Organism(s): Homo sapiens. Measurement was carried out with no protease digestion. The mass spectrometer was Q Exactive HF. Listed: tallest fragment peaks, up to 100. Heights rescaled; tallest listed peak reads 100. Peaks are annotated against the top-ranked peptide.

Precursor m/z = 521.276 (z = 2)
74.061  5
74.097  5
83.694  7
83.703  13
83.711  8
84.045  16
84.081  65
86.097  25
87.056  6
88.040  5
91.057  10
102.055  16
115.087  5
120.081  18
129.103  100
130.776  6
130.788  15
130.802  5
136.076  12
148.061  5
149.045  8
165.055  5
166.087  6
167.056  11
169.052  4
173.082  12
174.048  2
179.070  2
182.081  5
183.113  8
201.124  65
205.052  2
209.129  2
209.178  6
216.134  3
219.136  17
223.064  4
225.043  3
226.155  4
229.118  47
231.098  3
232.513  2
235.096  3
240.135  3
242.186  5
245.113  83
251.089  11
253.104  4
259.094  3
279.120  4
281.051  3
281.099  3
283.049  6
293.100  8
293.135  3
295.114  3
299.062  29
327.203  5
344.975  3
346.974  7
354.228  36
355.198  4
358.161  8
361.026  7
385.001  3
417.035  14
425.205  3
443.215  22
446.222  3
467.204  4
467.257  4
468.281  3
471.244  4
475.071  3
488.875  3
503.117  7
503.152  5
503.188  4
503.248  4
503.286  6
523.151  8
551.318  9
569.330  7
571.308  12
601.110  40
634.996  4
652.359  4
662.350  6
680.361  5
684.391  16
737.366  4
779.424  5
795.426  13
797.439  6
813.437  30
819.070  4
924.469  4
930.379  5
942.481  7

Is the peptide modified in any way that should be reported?
No, nothing to report.

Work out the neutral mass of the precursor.
1040.537 Da; that is (m/z − 1.00728) times 2.

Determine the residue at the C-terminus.
E, glutamate.

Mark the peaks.
ion	m/z
Imm-T	74.06
Imm-E-18	84.05
Imm-K-17	84.08
Imm-L/I	86.10
Imm-E	102.06
y1	148.06
a2	201.12
b2	229.12
y2	245.11
int KPT	327.20
b3	358.16
y4-18	425.21
y4	443.22
int ELKP	468.28
b4	471.24
y5	571.31
y6	684.39
b7-18	779.42
y7-18	795.43
b7	797.44
y7	813.44
y8-18	924.47
y8	942.48

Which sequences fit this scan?
VEELKPTPE
ID confidence: almost certain, 99%
Not ruled out: nothing close

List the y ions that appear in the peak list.
y1, y2, y4, y5, y6, y7 and y8.